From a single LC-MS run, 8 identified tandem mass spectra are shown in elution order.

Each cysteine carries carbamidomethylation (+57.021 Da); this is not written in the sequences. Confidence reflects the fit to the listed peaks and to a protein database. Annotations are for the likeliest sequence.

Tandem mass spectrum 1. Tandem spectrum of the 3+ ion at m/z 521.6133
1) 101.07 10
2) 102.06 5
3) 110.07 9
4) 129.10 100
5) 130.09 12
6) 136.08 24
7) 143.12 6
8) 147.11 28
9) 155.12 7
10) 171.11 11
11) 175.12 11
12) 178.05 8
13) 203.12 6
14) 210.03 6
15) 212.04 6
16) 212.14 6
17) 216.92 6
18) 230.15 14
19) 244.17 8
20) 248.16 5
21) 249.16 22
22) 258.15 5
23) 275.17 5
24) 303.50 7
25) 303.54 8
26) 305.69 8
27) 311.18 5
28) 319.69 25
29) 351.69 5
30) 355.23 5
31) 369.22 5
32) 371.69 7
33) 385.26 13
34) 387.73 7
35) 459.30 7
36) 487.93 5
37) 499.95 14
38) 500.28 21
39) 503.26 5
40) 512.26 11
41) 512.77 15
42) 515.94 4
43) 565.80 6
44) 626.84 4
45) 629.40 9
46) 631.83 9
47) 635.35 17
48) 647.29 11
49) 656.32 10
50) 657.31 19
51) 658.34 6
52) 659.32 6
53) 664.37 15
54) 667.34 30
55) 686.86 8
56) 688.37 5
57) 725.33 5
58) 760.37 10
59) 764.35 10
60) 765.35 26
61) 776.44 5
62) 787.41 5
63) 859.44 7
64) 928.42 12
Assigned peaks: 147.11 [y1 +K]; 275.17 [y2 +Q]; 459.30 [y4 +AL]; 629.40 [y6 +GI]; 776.44 [y7 +M[Oxidation]]; 631.83 [y11(2+)]; 667.34 [y12(2+) +A]; 487.93 [y13(3+) +K]; 230.15 [b2 +TK]; 787.41 [b7]; 129.10 [y1-H2O]; 130.09 [y1-NH3]; 258.15 [y2-NH3]; 565.80 [y10-NH3(2+)]; 635.35 [y12-CH4SO(2+)]; 658.34 [y12-H2O(2+)]; 212.14 [b2-H2O]; 515.94 [precursor-NH3(3+)]; 101.07 [immonium Q]
Suggested sequence: TKADQDKM[Oxidation]GIALQK
Estimated confidence: firm, 99%

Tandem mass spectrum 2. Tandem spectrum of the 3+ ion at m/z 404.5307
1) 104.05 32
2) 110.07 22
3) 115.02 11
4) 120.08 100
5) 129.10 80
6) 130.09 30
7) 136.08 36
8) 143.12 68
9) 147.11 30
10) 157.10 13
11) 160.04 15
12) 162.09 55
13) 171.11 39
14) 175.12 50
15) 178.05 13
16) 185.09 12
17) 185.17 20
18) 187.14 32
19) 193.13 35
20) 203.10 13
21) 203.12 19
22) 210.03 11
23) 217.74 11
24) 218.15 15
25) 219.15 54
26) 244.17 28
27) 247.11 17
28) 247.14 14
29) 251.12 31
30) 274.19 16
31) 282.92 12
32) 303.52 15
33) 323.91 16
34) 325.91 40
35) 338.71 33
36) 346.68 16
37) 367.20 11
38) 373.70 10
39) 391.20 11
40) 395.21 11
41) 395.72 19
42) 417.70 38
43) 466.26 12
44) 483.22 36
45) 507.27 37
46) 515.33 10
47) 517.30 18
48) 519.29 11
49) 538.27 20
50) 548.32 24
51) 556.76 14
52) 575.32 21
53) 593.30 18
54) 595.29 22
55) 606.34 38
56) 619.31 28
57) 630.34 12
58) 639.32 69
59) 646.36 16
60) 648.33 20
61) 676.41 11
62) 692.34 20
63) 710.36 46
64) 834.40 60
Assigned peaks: 175.12 [y1 +R]; 519.29 [y4 +DTK]; 648.33 [y5 +E]; 834.40 [y7 +GE]; 417.70 [y7(2+)]; 483.22 [y8(2+) +M]; 556.76 [y9(2+) +F]; 247.14 [b2 +VF]; 219.15 [a2]; 104.05 [immonium M]; 120.08 [immonium F]
Suggested sequence: VFMGEEDTKR
Estimated confidence: firm, 99%

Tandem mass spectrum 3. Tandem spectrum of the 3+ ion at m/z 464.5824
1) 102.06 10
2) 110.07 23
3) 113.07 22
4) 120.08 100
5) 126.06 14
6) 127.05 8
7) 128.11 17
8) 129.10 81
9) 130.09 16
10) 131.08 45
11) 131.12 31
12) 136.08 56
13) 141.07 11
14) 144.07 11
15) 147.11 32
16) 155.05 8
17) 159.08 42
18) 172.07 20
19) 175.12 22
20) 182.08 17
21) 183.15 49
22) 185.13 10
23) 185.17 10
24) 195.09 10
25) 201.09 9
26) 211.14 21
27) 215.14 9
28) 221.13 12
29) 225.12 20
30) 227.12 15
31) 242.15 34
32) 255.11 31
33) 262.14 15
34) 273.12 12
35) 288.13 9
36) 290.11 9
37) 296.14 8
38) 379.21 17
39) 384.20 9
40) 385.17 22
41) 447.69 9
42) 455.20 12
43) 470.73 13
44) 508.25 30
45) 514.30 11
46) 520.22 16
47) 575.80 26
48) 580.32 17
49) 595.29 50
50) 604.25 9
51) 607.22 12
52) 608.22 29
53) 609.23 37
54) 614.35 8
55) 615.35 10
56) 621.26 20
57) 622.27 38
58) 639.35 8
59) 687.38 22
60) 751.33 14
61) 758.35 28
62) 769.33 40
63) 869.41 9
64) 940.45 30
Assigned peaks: 175.12 [y1 +R]; 580.32 [y4 +YKN]; 869.41 [y7 +SSD]; 940.45 [y8 +A]; 470.73 [y8(2+)]; 575.80 [y10(2+) +PI]; 384.20 [y10(3+)]; 242.15 [b2 +LQ]; 225.12 [b2-NH3]; 136.08 [immonium Y]
Suggested sequence: LQPIASSDYKNR
Estimated confidence: good, 90%

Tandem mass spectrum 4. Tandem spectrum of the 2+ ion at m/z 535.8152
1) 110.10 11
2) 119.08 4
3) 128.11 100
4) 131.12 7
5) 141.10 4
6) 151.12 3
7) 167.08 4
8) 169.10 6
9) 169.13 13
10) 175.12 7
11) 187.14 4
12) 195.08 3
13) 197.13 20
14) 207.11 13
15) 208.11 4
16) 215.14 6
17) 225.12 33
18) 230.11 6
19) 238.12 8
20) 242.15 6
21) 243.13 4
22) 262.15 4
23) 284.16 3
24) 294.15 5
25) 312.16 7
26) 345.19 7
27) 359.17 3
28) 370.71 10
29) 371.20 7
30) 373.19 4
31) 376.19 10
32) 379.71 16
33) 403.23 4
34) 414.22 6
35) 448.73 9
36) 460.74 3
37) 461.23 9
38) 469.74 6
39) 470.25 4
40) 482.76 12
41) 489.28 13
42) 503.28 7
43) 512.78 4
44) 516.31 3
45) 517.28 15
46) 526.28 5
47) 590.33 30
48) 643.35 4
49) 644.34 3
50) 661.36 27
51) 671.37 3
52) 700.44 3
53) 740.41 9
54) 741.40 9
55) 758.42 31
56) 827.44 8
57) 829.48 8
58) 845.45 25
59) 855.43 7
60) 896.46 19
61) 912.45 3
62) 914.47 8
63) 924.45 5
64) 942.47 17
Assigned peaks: 403.23 [y4]; 516.31 [y5 +I]; 700.44 [y7 +AL]; 829.48 [y8 +E]; 242.15 [b2 +LQ]; 225.12 [b2-NH3]
Suggested sequence: LQEALIGQAK
Estimated confidence: good, 90%

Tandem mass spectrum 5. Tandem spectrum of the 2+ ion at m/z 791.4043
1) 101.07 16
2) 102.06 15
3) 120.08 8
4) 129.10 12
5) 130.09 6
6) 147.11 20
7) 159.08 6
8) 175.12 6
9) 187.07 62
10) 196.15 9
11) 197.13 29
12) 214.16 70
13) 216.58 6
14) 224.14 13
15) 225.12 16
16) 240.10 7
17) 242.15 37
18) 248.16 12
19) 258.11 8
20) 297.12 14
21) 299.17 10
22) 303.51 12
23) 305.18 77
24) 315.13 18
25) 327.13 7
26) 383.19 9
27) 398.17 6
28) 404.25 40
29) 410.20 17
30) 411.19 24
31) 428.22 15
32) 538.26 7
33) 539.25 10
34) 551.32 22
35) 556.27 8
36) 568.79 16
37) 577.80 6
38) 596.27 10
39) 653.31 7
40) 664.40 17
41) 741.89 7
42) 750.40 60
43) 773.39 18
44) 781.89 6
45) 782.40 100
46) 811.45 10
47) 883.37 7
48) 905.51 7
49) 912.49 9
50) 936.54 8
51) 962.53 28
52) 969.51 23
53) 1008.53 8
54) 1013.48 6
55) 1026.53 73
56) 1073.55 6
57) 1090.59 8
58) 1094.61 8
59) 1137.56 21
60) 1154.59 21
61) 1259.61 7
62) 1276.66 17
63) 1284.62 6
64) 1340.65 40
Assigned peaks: 147.11 [y1 +K]; 248.16 [y2 +T]; 305.18 [y3 +G]; 404.25 [y4 +V]; 551.32 [y5 +F]; 664.40 [y6 +L]; 912.49 [y8 +TM[Oxidation]]; 969.51 [y9 +G]; 1026.53 [y10 +G]; 1154.59 [y11 +Q]; 577.80 [y11(2+)]; 1340.65 [y13 +GE]; 242.15 [b2 +QL]; 299.17 [b3 +G]; 428.22 [b4 +E]; 556.27 [b5 +Q]; 129.10 [y1-H2O]; 130.09 [y1-NH3]; 905.51 [y9-CH4SO]; 962.53 [y10-CH4SO]; 1090.59 [y11-CH4SO]; 1137.56 [y11-NH3]; 568.79 [y11-H2O(2+)]; 1276.66 [y13-CH4SO]; 224.14 [b2-H2O]; 225.12 [b2-NH3]; 410.20 [b4-H2O]; 411.19 [b4-NH3]; 538.26 [b5-H2O]; 539.25 [b5-NH3]; 596.27 [b6-NH3]; 1013.48 [b10-H2O]; 1259.61 [b12-H2O]; 101.07 [a1]; 214.16 [a2]; 782.40 [precursor-H2O(2+)]; 159.08 [internal-GT]; 187.07 [internal-GE]; 240.10 [internal-EQ-H2O]; 258.11 [internal-EQ]; 297.12 [internal-GEQ-H2O]; 315.13 [internal-GEQ]; 102.06 [immonium E]; 120.08 [immonium F]
Suggested sequence: QLGEQGGTM[Oxidation]LFVGTK
Estimated confidence: firm, 99%

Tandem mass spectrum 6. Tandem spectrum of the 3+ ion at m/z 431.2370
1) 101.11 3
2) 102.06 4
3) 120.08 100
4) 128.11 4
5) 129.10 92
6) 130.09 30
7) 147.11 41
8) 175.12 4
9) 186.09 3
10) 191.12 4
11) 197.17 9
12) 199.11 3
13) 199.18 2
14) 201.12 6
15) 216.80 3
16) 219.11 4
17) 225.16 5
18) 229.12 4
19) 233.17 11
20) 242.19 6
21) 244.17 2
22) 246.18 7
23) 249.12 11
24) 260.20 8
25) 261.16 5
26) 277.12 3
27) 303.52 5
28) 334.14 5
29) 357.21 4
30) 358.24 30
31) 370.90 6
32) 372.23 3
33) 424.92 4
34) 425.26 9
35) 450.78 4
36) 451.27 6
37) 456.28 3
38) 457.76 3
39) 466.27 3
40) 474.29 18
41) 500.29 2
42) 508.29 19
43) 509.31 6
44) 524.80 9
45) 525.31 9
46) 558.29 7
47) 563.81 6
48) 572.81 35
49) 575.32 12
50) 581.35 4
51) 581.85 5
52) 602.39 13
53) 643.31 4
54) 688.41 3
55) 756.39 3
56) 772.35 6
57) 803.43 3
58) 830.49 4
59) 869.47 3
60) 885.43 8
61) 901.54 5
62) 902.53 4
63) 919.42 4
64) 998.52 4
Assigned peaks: 147.11 [y1 +K]; 260.20 [y2 +L]; 450.78 [y7(2+)]; 508.29 [y8(2+) +D]; 572.81 [y9(2+) +E]; 277.12 [b2 +FE]; 919.42 [b7]; 129.10 [y1-H2O]; 130.09 [y1-NH3]; 242.19 [y2-H2O]; 563.81 [y9-H2O(2+)]; 249.12 [a2]; 101.11 [immonium K]; 102.06 [immonium E]; 120.08 [immonium F]
Suggested sequence: FEDRIEEILK
Estimated confidence: firm, 99%

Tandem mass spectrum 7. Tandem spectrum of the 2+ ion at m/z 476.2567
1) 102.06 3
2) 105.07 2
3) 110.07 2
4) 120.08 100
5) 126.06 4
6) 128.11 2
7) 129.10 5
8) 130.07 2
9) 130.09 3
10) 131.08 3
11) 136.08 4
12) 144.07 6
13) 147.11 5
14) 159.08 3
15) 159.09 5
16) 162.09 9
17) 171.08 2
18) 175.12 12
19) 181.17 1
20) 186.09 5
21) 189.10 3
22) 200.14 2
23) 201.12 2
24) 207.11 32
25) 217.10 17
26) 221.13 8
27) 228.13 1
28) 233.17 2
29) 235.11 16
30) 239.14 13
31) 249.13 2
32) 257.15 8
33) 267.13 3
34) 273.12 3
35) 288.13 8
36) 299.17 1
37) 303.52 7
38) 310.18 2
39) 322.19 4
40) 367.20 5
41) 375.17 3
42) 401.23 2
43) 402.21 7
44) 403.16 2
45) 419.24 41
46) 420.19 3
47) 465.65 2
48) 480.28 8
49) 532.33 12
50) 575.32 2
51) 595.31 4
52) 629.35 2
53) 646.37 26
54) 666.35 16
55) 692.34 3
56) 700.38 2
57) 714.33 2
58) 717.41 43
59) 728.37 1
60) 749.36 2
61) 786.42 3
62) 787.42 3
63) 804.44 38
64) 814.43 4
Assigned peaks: 175.12 [y1 +R]; 322.19 [y2 +F]; 419.24 [y3 +P]; 532.33 [y4 +L]; 646.37 [y5 +N]; 717.41 [y6 +A]; 804.44 [y7 +S]; 235.11 [b2 +FS]; 420.19 [b4 +AN]; 401.23 [y3-H2O]; 402.21 [y3-NH3]; 700.38 [y6-NH3]; 786.42 [y7-H2O]; 787.42 [y7-NH3]; 217.10 [b2-H2O]; 288.13 [b3-H2O]; 403.16 [b4-NH3]; 207.11 [a2]; 131.08 [internal-SA-CO]; 159.08 [internal-SA]; 186.09 [internal-AN]; 200.14 [internal-NL-CO]; 228.13 [internal-NL]; 273.12 [internal-SAN]; 299.17 [internal-ANL]; 120.08 [immonium F]
Suggested sequence: FSANLPFR
Estimated confidence: firm, 99%

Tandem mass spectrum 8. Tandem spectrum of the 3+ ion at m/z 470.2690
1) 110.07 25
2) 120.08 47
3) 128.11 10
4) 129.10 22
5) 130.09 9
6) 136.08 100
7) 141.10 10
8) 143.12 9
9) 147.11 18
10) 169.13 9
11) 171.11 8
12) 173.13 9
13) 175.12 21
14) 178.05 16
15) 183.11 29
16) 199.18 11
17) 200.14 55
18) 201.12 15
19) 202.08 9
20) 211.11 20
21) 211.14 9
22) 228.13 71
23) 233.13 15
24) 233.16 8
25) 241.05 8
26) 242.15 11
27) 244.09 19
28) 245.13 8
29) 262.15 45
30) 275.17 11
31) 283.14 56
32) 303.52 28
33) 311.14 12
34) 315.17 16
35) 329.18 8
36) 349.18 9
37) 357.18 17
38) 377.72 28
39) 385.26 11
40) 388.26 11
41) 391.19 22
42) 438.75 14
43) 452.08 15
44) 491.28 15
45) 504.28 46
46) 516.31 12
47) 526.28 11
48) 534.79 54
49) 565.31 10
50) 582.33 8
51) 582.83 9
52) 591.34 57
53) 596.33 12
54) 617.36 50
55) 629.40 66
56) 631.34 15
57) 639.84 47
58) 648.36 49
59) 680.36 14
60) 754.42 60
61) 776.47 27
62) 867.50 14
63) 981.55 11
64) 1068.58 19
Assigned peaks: 175.12 [y1 +R]; 262.15 [y2 +S]; 391.19 [y3 +E]; 504.28 [y4 +I]; 617.36 [y5 +I]; 754.42 [y6 +H]; 377.72 [y6(2+)]; 867.50 [y7 +L]; 981.55 [y8 +N]; 491.28 [y8(2+)]; 1068.58 [y9 +S]; 534.79 [y9(2+)]; 591.34 [y10(2+) +L]; 648.36 [y11(2+) +N]; 228.13 [b2 +IN]; 526.28 [y9-NH3(2+)]; 582.33 [y10-H2O(2+)]; 582.83 [y10-NH3(2+)]; 639.84 [y11-NH3(2+)]; 211.11 [b2-NH3]; 200.14 [a2]; 173.13 [internal-LS-CO]; 183.11 [internal-LS-H2O]; 201.12 [internal-LS]; 202.08 [internal-SN]; 315.17 [internal-NLS]; 110.07 [immonium H]
Suggested sequence: INLSNLHIIESR
Estimated confidence: firm, 99%

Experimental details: organism=Cohnella sp. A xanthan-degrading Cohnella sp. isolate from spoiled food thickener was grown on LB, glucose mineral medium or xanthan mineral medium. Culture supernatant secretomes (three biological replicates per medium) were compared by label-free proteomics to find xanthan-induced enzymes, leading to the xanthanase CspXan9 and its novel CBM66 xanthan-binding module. Experimental condition: strain: 56 VKM B-36720; genome: JAZDQE000000000; material: culture supernatant (secretome); extract: in-gel tryptic digest. Proteins were proteolysed with trypsin. The instrument was Q Exactive HF, and the fragmentation method was HCD.